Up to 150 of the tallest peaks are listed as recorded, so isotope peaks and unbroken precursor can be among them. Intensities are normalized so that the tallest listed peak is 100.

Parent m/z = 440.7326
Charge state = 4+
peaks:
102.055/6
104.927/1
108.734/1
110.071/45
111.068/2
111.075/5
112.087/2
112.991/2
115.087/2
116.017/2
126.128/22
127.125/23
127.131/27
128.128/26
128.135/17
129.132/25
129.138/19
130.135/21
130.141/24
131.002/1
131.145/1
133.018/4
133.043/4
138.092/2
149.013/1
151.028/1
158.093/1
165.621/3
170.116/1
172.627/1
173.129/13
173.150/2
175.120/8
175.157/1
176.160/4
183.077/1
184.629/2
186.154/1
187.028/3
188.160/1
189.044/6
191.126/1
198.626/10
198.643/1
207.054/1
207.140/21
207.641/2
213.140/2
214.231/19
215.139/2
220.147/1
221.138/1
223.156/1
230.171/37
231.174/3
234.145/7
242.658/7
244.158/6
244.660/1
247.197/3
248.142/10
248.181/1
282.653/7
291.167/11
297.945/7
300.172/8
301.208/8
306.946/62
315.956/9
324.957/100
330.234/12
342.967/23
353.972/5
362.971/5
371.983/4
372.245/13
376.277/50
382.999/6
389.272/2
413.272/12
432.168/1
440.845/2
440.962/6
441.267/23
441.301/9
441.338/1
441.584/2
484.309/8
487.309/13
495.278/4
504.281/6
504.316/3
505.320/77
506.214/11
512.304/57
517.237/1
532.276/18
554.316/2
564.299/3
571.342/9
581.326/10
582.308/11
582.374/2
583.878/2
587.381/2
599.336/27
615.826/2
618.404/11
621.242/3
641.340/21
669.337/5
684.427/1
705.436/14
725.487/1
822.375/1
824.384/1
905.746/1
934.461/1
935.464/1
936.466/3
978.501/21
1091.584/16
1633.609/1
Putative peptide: (tmt)-AAC(cam)HLK(tmt)DGNC(cam)R (prob. 0.99)
PTMs: a TMT 6/10/11-plex tag on the N-terminus, carbamidomethylation on C3, a TMT 6/10/11-plex tag on K6 and carbamidomethylation on C10; Theoretical neutral mass: 1758.9023 Da; Bonds covered: 8 of 10; Protein: Mitochondrial import receptor subunit TOM34 (TOMM34, Q15785); Residues: 58-68; Taxon: Homo sapiens; Neutral mass: 1758.901 Da
Explained peaks: 110.071 [H immonium], 111.075 [H immonium+i], 112.087 [R-17 immonium], 126.128 [reporter ion], 127.125 [reporter ion], 127.131 [reporter ion], 128.128 [reporter ion], 128.135 [reporter ion], 129.132 [reporter ion], 129.138 [reporter ion], 130.135 [reporter ion], 130.141 [reporter ion], 131.145 [reporter ion], 133.043 [C(cam) immonium], 158.093 [y1-17], 175.120 [y1], 230.171 [tag ion], 231.174 [tag ion+i], 301.208 [b1], 372.245 [b2], 432.168 [y3-17], 504.281 [a3], 506.214 [y4], 532.276 [b3], 621.242 [y5], 641.340 [a4], 669.337 [b4], 978.501 [y6], 1091.584 [y7]

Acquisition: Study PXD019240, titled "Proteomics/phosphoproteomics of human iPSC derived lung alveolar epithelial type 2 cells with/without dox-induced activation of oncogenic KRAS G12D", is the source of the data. Taxon: Homo sapiens. The digesting enzyme was trypsin. Measurements were performed with Q Exactive HF-X as the instrument. The software merged each recognised isotope cluster into one peak at charge 1.